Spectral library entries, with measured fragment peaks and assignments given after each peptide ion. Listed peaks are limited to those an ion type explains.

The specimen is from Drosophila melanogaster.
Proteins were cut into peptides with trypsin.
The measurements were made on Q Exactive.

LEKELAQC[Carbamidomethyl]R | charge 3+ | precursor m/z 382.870
463.208 10000 [y3]
175.119 9114 [y1]
534.244 8406 [y4]
776.367 7132 [y6]
647.323 6236 [y5]
335.149 5317 [y2]
215.139 4166 [a2]
904.463 2214 [y7]
102.055 1471 [Imm-E]
446.181 1335 [y3-17]
101.070 1294 [Imm-Q]
759.349 1237 [y6-17]
112.087 1236 [Imm-R-17]
517.213 972 [y4-17]
508.748 914 [y8-17^2]
Reliability: confident, 99%

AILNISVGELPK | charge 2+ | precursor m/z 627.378
729.416 10000 [y7]
157.134 8262 [a2]
185.129 5723 [b2]
244.165 5557 [y2]
228.135 4507 [internal-LN]
1069.633 3640 [y10]
842.490 3477 [y8]
543.316 3167 [y5]
956.545 2959 [y9]
642.383 2112 [y6]
412.258 2019 [b4]
129.103 1903 [y1-18]
357.250 1423 [y3]
215.139 1371 [internal-EL-28]
147.113 1125 [y1]
298.213 1099 [b3]
200.139 734 [internal-LN-28]
243.133 518 [internal-EL]
226.155 511 [y2-18]
341.217 480 [internal-ILN]
414.233 397 [internal-NISV]
373.171 392 [internal-SVGE]
395.228 379 [b4-17]
201.124 315 [internal-IS]
183.113 270 [internal-IS-18]
187.108 242 [internal-SV]
130.086 232 [y1-17]
102.056 227 [Imm-E]
101.108 197 [Imm-K]
Reliability: confident, 99%

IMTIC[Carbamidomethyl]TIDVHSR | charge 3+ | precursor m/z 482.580
187.144 10000 [internal-TI-28]
987.465 9210 [y8]
217.137 8556 [a2]
613.304 7613 [y5]
827.436 7008 [y7]
726.391 4457 [y6]
498.278 4136 [y4]
399.210 3310 [y3]
970.434 2528 [y8-17]
494.238 2242 [y8^2]
245.132 2107 [b2]
133.043 1824 [Imm-C(cam)]
262.149 1653 [y2]
175.120 1610 [y1]
215.139 1405 [internal-TI]
328.170 1384 [b3-18]
233.095 1353 [internal-MT]
104.053 1050 [Imm-M]
262.086 1044 [internal-C[Carbamidomethyl]T]
375.170 945 [internal-TIC[Carbamidomethyl]]
200.109 918 [y3^2]
215.084 859 [internal-MT-18]
346.179 758 [b3]
249.643 733 [y4^2]
110.072 730 [Imm-H]
809.431 483 [y7-18]
197.129 464 [internal-TI-18]
485.231 438 [y8-18^2]
205.100 339 [internal-MT-28]
234.091 332 [internal-C[Carbamidomethyl]T-28]
405.214 332 [y7-18^2]
244.076 315 [internal-C[Carbamidomethyl]T-18]
490.196 312 [internal-C[Carbamidomethyl]TID]
357.158 265 [internal-TIC[Carbamidomethyl]-18]
Reliability: confident, 99%